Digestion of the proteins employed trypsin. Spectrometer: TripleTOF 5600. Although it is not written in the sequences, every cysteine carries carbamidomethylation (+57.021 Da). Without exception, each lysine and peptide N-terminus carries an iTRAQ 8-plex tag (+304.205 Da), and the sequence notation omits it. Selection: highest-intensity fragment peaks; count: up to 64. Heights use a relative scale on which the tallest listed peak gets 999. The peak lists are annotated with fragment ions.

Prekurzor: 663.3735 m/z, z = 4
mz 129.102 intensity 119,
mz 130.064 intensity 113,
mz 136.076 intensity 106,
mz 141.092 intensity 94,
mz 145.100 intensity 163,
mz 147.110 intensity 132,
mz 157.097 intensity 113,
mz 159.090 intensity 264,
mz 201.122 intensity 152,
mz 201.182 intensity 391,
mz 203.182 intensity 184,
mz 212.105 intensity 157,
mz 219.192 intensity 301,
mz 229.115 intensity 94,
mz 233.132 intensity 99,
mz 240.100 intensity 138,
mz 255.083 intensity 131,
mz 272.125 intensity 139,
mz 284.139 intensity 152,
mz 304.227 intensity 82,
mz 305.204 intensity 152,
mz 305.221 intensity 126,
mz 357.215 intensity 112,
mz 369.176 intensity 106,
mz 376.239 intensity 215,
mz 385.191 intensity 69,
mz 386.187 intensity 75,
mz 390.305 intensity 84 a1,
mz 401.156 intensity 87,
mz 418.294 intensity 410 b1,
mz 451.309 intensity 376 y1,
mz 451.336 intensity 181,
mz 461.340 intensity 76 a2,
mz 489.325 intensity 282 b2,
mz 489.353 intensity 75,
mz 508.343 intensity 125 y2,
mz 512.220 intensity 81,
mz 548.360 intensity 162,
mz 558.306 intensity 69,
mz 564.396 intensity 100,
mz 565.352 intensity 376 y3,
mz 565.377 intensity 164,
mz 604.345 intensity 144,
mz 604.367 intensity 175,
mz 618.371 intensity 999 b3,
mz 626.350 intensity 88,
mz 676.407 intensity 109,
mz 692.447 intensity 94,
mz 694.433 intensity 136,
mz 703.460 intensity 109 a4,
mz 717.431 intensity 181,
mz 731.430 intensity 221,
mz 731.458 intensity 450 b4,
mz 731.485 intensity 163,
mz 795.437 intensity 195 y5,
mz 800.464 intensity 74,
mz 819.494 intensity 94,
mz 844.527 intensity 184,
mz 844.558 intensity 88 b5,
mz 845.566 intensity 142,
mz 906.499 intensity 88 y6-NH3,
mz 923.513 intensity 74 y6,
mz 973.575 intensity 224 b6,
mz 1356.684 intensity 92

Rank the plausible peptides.
LAELLEQEGVDIIQTEGGK - 99%

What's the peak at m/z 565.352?
Peak m/z 565.352 -> y3: the last 3 residues (GGK), charge 1+.

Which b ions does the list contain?
b1, b2, b3, b4, b5 and b6.

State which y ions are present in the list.
y1, y2, y3, y5 and y6.

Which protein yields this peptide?
Uncharacterized protein ycf23 (Ahy_B03g062081, A0A444ZT98), residues 188 to 206.